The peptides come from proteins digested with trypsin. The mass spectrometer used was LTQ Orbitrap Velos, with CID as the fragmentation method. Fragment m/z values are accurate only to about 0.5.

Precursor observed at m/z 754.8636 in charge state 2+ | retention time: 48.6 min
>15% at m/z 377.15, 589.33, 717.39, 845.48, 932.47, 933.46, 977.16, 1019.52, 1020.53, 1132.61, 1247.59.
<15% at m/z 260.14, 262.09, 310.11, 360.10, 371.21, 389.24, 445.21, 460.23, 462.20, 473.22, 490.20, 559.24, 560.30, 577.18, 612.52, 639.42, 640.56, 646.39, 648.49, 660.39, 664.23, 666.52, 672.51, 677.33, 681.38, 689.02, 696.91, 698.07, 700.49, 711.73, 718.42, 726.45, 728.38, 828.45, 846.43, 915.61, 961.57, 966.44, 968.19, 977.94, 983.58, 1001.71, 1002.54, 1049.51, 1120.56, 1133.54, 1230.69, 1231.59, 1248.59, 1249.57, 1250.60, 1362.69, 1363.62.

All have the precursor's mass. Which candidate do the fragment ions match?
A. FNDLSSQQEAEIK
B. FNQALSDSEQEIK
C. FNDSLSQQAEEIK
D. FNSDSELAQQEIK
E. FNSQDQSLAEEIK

A, sequence FNDLSSQQEAEIK. The b and y ions that match come to 20 for A, 10 for B, 16 for C, 8 for D and 9 for E.

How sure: 99%
Interpreted peaks:
260.14	y2
262.09	b2
360.10	b3-NH3
371.21	y3-H2O
377.15	b3
389.24	y3
460.23	y4
462.20	a4
473.22	b4-NH3
490.20	b4
559.24	b5-H2O
577.18	b5
589.33	y5
646.39	b6-H2O
664.23	b6
681.38	y12²⁺
717.39	y6
718.42	y6 isotope
828.45	y7-NH3
845.48	y7
846.43	y7 isotope
932.47	y8
933.46	y8 isotope
1002.54	y9-NH3
1019.52	y9
1020.53	y9 isotope
1049.51	b9
1120.56	b10
1132.61	y10
1133.54	y10 isotope
1230.69	y11-NH3
1231.59	b11-H2O
1247.59	y11
1248.59	y11 isotope
1249.57	b11
1250.60	b11 isotope
1362.69	b12
1363.62	b12 isotope